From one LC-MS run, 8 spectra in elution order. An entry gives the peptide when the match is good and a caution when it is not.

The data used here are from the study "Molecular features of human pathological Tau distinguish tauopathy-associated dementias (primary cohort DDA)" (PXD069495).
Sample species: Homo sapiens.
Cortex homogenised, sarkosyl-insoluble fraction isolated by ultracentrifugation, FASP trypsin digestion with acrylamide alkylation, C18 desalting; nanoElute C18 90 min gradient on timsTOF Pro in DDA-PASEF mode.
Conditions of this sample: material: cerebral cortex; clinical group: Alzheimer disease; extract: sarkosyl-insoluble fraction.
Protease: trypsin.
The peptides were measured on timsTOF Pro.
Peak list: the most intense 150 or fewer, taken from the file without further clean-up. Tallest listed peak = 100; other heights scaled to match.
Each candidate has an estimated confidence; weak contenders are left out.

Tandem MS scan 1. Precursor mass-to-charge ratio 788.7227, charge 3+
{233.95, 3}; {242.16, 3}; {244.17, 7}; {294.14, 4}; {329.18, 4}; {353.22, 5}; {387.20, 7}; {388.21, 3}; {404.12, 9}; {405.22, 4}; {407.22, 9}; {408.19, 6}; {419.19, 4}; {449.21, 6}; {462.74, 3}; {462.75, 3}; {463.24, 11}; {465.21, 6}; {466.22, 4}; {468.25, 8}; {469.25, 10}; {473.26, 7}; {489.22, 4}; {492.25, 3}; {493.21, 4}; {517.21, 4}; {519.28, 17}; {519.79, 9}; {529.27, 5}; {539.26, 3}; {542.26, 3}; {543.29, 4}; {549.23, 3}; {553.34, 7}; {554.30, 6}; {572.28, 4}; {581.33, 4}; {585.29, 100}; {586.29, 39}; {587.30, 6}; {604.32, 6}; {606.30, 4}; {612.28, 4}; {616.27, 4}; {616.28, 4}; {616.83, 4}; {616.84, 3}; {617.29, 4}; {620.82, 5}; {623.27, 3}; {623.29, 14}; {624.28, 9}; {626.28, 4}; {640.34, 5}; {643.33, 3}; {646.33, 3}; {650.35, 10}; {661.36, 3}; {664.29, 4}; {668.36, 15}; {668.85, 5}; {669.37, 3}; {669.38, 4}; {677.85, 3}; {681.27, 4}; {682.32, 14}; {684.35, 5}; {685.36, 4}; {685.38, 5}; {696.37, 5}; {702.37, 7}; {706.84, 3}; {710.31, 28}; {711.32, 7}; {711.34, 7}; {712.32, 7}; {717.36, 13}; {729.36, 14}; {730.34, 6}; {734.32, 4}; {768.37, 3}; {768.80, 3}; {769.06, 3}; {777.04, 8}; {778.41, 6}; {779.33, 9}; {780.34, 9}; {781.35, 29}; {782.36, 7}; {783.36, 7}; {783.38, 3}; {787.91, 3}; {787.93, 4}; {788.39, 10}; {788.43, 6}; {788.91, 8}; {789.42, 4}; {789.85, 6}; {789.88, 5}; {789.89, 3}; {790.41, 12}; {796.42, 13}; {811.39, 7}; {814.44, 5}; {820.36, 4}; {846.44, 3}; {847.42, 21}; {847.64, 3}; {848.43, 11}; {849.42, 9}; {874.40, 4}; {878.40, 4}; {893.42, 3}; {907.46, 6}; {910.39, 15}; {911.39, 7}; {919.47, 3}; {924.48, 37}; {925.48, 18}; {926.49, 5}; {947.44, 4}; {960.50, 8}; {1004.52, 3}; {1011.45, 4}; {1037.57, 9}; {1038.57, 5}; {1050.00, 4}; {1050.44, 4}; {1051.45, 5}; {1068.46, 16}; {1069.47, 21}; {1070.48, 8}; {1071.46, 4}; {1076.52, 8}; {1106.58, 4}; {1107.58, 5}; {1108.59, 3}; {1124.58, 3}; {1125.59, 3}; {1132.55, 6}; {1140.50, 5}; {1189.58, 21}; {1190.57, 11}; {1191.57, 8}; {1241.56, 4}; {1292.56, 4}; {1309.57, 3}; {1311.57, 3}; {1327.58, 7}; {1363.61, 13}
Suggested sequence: IPAADLSQQISTAGTEASGTGNM[Oxidation]K (high, 99%)
Modified residues: oxidation on M23 | Chemical formula: C96H162N28O39S | Monoisotopic mass: 2363.1275 Da | Protein's organism: Homo sapiens
Fragment annotation: 294.14 = y2, 408.19 = y3, 465.21 = y4, 623.29 = y6, 710.31 = y7, 781.35 = y8, 910.39 = y9, 1011.45 = y10, 1068.46 = y11, 1327.58 = y14, 664.29 = y14^2, 353.22 = b4, 468.25 = b5, 581.33 = b6, 668.36 = b7, 796.42 = b8, 924.48 = b9, 1037.57 = b10, 1124.58 = b11, 549.23 = y5-NH3, 717.36 = y8-CH4SO, 947.44 = y10-CH4SO, 1050.44 = y11-H2O, 1051.45 = y11-NH3, 612.28 = y13-NH3^2, 1309.57 = y14-H2O, 712.32 = y15-NH3^2, 650.35 = b7-H2O, 778.41 = b8-H2O, 907.46 = b9-NH3, 1106.58 = b11-H2O, 1107.58 = b11-NH3, 553.34 = a6, 329.18 = LSQ internal, 466.22 = y4 M+1, 669.37 = b7 M+1, 711.32 = y7 M+1, 782.36 = y8 M+1, 783.36 = y8 M+2, 925.48 = b9 M+1, 926.49 = b9 M+2, 1038.57 = b10 M+1, 1069.47 = y11 M+1, 1108.59 = b11-NH3 M+1

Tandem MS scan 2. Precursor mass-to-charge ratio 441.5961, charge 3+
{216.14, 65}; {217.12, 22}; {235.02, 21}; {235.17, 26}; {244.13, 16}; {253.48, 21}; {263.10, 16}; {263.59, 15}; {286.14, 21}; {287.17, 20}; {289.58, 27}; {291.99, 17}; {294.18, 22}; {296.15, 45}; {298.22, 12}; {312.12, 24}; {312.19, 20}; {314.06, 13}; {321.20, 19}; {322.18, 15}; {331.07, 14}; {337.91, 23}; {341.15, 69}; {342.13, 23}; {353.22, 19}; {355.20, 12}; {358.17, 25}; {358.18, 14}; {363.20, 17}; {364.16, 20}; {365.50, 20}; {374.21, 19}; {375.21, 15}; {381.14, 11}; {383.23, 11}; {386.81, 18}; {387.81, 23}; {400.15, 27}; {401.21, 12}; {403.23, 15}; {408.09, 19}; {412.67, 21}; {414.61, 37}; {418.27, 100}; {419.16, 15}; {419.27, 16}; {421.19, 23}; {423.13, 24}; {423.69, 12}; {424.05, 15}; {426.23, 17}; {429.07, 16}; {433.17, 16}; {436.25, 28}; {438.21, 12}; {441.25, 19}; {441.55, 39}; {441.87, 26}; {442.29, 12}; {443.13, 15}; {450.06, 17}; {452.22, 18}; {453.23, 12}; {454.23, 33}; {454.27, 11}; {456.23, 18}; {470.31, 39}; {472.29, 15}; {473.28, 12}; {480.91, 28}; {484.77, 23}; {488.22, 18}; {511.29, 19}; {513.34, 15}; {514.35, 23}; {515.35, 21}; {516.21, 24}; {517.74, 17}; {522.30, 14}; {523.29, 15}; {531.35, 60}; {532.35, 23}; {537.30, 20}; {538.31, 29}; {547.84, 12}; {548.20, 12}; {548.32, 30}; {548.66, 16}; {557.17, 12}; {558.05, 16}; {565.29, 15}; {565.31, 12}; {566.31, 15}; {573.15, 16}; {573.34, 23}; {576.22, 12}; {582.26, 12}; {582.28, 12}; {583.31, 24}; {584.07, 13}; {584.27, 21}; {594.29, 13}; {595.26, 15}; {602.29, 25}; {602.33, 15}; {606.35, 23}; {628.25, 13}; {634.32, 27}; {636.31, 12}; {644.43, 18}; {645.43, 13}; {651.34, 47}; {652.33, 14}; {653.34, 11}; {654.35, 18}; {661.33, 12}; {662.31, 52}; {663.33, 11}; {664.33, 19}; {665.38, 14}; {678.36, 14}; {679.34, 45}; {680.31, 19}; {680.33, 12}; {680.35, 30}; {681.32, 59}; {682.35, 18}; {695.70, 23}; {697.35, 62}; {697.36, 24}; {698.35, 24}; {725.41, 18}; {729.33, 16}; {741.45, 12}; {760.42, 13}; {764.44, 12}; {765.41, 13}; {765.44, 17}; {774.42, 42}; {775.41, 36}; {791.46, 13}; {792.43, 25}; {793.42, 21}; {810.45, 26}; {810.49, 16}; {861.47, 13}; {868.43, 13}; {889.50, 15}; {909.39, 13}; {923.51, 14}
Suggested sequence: D[Dehydrated]LKPENLLLASK (low, 55%); alternatively DLKPE[Dehydrated]NLLLASK (very low, 30%)
The fragments leave the site open.
Fragment annotation (first sequence): 418.27 = y4, 531.35 = y5, 644.43 = y6, 436.25 = b4, 565.29 = b5, 679.34 = b6, 792.43 = b7, 216.14 = y2-H2O, 217.12 = y2-NH3, 287.17 = y3-H2O, 513.34 = y5-H2O, 741.45 = y7-NH3, 547.84 = y10-H2O^2, 548.32 = y10-NH3^2, 322.18 = b3-NH3, 661.33 = b6-H2O, 662.31 = b6-NH3, 774.42 = b7-H2O, 537.30 = a5, 355.20 = KPE internal, 454.23 = PENL internal, 419.27 = y4 M+1, 532.35 = y5 M+1, 645.43 = y6 M+1, 680.35 = b6 M+1

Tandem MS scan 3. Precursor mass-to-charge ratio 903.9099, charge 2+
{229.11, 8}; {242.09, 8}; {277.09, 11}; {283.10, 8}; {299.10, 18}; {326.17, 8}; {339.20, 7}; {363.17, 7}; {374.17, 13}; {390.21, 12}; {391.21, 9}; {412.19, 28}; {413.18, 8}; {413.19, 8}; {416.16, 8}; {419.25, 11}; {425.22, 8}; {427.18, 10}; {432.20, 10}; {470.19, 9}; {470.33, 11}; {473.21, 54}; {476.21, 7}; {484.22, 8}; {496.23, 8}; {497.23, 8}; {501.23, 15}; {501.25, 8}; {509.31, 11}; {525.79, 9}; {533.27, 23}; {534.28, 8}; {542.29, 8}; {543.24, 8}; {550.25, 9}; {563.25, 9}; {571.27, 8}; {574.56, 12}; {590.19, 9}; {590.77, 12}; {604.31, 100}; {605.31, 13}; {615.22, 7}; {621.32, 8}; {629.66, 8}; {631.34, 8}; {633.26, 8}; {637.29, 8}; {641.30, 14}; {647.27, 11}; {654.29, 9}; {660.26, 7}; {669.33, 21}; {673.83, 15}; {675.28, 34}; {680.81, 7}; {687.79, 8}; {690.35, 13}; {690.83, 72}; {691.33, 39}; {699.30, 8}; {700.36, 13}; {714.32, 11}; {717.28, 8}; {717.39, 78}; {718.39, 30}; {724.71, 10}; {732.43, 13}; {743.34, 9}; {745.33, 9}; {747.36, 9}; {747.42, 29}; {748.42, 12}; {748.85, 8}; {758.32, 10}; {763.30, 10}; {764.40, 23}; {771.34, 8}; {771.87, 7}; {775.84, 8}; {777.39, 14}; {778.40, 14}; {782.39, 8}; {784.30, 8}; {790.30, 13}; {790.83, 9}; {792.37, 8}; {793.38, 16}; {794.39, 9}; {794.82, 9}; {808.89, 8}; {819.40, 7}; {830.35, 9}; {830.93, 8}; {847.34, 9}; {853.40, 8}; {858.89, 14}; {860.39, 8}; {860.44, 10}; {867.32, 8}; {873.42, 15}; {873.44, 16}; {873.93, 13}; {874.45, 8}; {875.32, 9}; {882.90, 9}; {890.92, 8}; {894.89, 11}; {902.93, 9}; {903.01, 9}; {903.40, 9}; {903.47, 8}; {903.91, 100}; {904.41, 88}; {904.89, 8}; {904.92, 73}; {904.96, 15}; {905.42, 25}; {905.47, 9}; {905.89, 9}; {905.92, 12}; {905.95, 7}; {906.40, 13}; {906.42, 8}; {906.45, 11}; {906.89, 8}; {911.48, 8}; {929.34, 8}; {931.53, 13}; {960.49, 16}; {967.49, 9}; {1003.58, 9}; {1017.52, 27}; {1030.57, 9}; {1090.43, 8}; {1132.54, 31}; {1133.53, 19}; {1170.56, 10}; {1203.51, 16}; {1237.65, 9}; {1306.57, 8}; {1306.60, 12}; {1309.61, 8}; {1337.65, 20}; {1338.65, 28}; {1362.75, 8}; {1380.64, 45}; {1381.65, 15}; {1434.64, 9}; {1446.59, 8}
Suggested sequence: SGLDQC[Propionamide]DGGWLADGSVR (high, 99%)
Modified residues: propionamide on C6 | Chemical formula: C74H115N23O28S | Monoisotopic mass: 1805.8003 Da | Protein's organism: Homo sapiens
Fragment annotation: 533.27 = y5, 604.31 = y6, 717.39 = y7, 960.49 = y9, 1017.52 = y10, 1132.54 = y11, 1306.60 = y12, 1434.64 = y13, 860.39 = y16^2, 501.23 = b5, 675.28 = b6, 790.30 = b7, 1090.43 = b10, 1203.51 = b11, 1446.59 = b14, 700.36 = y7-NH3, 894.89 = precursor-H2O^2, 903.91 = precursor^2, 416.16 = DGGW internal, 605.31 = y6 M+1, 718.39 = y7 M+1, 904.41 = precursor^2 M+1, 904.92 = precursor^2 M+2, 905.42 = precursor^2 M+3, 1133.53 = y11 M+1

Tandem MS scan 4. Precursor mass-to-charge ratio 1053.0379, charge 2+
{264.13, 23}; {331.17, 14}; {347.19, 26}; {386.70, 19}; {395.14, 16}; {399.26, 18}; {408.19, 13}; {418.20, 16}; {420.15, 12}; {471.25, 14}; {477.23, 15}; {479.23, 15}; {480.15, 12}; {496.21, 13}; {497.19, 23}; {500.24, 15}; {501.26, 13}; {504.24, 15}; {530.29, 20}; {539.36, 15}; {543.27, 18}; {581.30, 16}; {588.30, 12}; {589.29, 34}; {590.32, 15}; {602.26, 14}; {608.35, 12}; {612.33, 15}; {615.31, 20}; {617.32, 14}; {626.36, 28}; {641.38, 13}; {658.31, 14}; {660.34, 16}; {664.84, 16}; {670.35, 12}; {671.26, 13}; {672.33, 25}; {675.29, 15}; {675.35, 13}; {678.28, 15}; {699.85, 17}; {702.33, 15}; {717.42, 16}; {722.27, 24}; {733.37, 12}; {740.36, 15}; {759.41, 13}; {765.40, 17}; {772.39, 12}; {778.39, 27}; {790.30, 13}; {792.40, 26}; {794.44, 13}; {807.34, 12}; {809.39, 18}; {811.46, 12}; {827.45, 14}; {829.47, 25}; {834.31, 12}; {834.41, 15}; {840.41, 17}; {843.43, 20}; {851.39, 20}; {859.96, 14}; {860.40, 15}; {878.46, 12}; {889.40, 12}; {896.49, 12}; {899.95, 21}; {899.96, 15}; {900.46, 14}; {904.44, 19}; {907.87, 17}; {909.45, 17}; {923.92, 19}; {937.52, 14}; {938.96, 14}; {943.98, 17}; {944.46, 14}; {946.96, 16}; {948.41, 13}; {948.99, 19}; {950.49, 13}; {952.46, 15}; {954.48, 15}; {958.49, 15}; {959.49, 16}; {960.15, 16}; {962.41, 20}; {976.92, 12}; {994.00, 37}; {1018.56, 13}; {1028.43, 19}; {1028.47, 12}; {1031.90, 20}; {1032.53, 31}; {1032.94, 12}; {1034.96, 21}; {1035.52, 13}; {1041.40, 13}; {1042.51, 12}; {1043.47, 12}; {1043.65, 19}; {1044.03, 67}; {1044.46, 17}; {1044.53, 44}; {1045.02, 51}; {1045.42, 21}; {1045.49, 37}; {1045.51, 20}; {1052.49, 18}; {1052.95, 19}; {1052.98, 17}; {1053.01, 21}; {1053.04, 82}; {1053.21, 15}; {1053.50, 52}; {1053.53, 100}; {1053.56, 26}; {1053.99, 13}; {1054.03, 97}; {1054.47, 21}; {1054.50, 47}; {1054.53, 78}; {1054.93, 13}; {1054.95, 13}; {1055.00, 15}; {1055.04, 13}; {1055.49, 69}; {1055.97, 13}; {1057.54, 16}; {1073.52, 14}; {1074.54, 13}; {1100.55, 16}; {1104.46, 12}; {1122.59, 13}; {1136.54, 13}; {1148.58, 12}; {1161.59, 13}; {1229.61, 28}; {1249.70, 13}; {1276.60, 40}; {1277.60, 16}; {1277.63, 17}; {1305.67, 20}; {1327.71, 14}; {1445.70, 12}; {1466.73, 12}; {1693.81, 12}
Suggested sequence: unknown

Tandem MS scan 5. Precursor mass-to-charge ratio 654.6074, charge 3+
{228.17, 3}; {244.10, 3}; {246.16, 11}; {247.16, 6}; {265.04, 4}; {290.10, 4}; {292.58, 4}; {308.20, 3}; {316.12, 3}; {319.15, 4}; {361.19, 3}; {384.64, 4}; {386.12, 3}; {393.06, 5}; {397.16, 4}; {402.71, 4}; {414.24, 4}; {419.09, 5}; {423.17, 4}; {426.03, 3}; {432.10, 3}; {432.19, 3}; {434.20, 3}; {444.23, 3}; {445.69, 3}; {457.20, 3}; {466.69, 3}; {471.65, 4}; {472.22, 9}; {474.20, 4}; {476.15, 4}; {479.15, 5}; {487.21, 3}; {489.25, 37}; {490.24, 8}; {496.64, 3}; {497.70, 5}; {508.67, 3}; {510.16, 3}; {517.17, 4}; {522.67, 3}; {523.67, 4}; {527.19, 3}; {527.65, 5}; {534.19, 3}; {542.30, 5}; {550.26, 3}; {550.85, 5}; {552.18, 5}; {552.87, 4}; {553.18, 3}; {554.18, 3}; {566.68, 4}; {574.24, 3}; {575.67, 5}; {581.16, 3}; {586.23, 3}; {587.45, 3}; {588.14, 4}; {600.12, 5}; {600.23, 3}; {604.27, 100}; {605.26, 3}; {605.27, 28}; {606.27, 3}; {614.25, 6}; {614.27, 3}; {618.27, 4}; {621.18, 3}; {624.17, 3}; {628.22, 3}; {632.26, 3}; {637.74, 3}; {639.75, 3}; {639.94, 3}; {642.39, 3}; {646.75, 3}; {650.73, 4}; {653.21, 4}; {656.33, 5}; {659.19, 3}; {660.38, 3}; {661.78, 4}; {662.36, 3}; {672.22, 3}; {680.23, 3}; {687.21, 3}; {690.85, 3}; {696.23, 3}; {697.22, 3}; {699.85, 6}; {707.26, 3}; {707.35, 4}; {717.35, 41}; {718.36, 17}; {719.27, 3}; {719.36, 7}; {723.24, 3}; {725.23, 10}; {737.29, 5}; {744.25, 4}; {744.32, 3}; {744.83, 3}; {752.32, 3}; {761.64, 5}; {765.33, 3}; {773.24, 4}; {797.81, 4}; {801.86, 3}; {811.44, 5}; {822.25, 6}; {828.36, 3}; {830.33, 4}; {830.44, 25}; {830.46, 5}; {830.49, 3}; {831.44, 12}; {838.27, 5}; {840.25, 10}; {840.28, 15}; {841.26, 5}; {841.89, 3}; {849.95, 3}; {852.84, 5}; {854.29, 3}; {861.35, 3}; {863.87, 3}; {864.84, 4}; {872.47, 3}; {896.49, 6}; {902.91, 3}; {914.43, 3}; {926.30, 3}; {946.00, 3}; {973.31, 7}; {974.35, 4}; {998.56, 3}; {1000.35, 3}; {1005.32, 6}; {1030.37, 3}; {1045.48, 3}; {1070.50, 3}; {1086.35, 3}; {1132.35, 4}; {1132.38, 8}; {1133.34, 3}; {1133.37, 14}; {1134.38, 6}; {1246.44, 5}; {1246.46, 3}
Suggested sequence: AEDGSVIDYELIDQDAR and an iron(III) ion in place of three protons (+52.911 Da), position not fixed by the fragments (low, 40%)
Fragment annotation: 246.16 = y2, 361.19 = y3, 489.25 = y4, 604.27 = y5, 717.35 = y6, 830.44 = y7, 725.23 = b7, 840.25 = b8, 1132.38 = b10, 472.22 = y4-NH3, 822.25 = b8-H2O, 605.27 = y5 M+1, 606.27 = y5 M+2, 718.36 = y6 M+1, 719.36 = y6 M+2, 831.44 = y7 M+1, 841.26 = b8 M+1

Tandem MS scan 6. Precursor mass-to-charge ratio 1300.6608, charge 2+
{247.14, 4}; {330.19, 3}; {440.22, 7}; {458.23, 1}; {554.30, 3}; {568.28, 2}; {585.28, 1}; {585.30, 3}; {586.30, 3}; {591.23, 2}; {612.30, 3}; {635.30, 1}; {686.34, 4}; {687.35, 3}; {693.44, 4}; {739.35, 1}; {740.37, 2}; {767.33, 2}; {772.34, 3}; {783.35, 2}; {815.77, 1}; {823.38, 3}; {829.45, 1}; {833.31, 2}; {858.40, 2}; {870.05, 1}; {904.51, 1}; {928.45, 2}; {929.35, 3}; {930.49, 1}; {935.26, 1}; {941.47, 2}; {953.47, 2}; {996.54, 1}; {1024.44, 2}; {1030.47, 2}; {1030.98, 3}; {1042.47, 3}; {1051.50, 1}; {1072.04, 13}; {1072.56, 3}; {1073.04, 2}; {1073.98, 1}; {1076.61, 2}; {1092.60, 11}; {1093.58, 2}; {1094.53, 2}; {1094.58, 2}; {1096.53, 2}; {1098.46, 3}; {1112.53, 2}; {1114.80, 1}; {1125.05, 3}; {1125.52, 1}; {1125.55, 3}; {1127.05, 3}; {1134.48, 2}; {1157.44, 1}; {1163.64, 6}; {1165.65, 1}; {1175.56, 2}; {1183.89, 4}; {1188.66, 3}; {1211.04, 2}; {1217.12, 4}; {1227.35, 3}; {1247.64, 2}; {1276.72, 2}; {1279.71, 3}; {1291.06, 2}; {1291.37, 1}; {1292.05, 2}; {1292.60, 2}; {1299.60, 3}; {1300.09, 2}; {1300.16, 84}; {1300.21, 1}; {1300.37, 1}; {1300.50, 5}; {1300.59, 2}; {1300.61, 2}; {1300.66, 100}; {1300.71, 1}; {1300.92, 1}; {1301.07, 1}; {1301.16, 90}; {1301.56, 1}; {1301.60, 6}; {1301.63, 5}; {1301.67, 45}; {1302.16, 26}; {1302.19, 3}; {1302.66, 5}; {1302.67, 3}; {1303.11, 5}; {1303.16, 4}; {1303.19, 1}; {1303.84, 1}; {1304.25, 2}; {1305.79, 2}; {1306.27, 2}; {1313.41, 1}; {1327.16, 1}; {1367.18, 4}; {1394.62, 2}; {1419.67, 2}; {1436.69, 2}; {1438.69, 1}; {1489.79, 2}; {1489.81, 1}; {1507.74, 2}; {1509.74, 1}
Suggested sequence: GTGLQ[Deamidated]PGEEELPDIAPPLVTPDEPK (very low, 35%); alternatively GTGLQPGEEELPDIAPPLVTPDEPK via the M+1 peak (very low, 20%)
A deamidated peptide is hard to tell from a heavier isotope of the unmodified one.
Fragment annotation (first sequence): 585.28 = y5, 686.34 = y6, 1092.60 = y10, 1163.64 = y11, 1276.72 = y12, 930.49 = y17^2, 1072.04 = y20^2, 458.23 = b5, 612.30 = b7, 1112.53 = b11, 440.22 = b5-H2O, 1419.67 = b14-H2O, 1300.66 = precursor^2, 687.35 = y6 M+1

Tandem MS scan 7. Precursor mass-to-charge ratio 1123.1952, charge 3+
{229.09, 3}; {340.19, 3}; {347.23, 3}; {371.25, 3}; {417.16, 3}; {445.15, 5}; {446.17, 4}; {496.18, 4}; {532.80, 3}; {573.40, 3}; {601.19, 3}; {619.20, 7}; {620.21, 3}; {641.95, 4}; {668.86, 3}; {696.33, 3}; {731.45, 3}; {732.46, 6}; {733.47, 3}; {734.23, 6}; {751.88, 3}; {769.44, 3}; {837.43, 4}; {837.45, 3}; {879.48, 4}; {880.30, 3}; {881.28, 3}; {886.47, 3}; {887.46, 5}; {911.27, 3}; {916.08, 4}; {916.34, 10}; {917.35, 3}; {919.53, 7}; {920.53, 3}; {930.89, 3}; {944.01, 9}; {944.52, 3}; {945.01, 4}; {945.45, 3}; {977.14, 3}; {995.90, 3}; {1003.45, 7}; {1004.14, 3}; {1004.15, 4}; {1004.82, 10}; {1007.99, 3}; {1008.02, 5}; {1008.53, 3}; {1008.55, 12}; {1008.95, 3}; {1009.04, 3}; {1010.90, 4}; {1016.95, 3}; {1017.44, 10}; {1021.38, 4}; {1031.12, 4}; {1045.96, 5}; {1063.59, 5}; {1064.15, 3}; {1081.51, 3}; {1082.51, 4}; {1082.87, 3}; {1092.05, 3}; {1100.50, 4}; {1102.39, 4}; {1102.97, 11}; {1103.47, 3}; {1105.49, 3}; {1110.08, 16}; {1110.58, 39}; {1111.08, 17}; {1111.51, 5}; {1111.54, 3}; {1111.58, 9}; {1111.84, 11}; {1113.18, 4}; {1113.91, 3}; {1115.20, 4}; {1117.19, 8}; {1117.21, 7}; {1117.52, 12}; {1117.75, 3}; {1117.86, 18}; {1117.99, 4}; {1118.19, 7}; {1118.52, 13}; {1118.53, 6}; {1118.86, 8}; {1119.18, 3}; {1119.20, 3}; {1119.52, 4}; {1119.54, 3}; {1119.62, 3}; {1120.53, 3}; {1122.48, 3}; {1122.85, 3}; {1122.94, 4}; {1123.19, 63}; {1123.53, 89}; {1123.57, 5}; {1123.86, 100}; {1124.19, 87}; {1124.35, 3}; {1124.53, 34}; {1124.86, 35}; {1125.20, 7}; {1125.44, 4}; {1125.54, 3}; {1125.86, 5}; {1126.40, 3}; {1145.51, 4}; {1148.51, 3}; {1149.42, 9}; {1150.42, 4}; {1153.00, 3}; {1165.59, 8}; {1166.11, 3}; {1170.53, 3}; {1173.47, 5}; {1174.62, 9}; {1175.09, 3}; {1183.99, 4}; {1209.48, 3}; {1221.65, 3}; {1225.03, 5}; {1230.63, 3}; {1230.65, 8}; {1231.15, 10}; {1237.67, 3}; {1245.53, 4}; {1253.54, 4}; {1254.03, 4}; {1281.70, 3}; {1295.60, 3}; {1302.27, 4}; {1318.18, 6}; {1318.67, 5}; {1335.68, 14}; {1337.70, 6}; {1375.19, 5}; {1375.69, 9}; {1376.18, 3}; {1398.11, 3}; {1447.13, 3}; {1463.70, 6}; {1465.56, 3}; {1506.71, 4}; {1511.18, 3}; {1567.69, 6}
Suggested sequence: [Formyl]-EAESC[Propionamide]DC[Propionamide]LQGFQLTHSLGGGTGSGMGTLLISK (medium, 70%); alternatively EAES[Formyl]C[Propionamide]DC[Propionamide]LQGFQLTHSLGGGTGSGMGTLLISK (very low, 10%); alternatively EAES[Formyl]C[Propionamide]DC[Propionamide]LQGFQLTHSLGGGTGSGMGTLLLSK (very low, 10%)
Fragment annotation (first sequence): 347.23 = y3, 573.40 = y5, 919.53 = y9, 1063.59 = y11, 1221.65 = y13, 1335.68 = y15, 887.46 = y19^2, 944.01 = y20^2, 1008.02 = y21^2, 1110.08 = y23^2, 1230.65 = y25^2, 1375.19 = y27^2, 1004.15 = y29^3, 619.20 = b5, 734.23 = b6, 1149.42 = b9, 1016.95 = b17^2, 1153.00 = b21^2, 1225.03 = b23^2, 1253.54 = b24^2, 1511.18 = b29^2, 1165.59 = y24-NH3^2, 601.19 = b5-H2O, 1117.19 = precursor-H2O^3, 1123.19 = precursor^3, 620.21 = b5 M+1, 920.53 = y9 M+1, 1008.53 = y21^2 M+1, 1110.58 = y23^2 M+1, 1111.08 = y23^2 M+2, 1111.58 = y23^2 M+3, 1117.52 = precursor-H2O^3 M+1, 1117.86 = precursor-H2O^3 M+2, 1118.19 = precursor-H2O^3 M+3, 1123.53 = precursor^3 M+1, 1123.86 = precursor^3 M+2, 1124.19 = precursor^3 M+3, 1150.42 = b9 M+1, 1166.11 = y24-NH3^2 M+1, 1231.15 = y25^2 M+1, 1375.69 = y27^2 M+1, 1376.18 = y27^2 M+2

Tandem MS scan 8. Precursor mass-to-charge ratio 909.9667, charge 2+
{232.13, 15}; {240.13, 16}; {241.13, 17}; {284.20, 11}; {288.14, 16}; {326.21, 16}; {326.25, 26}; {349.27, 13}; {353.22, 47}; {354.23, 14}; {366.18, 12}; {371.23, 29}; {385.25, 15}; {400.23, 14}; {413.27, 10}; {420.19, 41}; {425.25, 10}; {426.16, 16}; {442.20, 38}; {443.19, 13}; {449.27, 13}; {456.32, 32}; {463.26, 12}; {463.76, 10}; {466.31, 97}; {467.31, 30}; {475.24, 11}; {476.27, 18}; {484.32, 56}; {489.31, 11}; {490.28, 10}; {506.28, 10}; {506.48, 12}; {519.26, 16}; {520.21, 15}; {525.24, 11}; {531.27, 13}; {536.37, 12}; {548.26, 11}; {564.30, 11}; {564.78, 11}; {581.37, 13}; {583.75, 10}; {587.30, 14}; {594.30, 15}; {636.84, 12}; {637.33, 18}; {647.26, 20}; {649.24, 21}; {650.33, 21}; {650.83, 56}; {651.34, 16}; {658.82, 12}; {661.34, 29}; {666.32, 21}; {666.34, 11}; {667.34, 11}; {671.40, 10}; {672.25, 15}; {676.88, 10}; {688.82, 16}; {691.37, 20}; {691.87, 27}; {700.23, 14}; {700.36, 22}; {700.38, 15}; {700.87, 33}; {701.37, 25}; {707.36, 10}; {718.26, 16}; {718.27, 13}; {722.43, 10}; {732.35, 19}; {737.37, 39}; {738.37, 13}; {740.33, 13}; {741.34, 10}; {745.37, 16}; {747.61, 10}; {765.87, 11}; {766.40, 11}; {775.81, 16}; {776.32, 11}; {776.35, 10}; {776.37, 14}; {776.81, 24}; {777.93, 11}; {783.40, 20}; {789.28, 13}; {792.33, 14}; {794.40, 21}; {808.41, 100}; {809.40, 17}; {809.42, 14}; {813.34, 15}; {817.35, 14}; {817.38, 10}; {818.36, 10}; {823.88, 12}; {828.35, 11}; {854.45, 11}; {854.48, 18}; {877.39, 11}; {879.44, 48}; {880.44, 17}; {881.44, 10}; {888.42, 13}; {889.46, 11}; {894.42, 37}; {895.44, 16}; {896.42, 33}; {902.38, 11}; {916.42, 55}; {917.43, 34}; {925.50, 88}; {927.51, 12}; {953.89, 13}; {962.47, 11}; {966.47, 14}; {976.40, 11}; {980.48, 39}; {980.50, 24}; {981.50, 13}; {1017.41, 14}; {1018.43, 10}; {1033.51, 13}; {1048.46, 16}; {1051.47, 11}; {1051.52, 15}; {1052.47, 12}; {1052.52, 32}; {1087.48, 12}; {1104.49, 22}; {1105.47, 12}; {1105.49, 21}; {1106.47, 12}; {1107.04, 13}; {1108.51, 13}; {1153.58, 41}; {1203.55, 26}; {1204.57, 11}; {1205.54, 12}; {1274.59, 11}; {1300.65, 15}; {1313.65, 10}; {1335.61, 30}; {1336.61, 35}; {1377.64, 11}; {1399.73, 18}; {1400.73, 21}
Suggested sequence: VIISAPSADAPMFVMGVN (fairly high, 90%)
Modified residues: none | Chemical formula: C81H131N19O24S2 | Monoisotopic mass: 1817.9056 Da | Protein's organism: Homo sapiens
Fragment annotation: 232.13 = y2, 420.19 = y4, 519.26 = y5, 666.32 = y6, 894.42 = y8, 1335.61 = y13, 326.25 = b3, 413.27 = b4, 484.32 = b5, 581.37 = b6, 854.45 = b9, 925.50 = b10, 1153.58 = b12, 1300.65 = b13, 1399.73 = b14, 877.39 = y8-NH3, 466.31 = b5-H2O, 456.32 = a5, 385.25 = IISA internal, 442.20 = PSADA internal, 475.24 = PMFV internal, 467.31 = b5-H2O M+1, 1336.61 = y13 M+1, 1400.73 = b14 M+1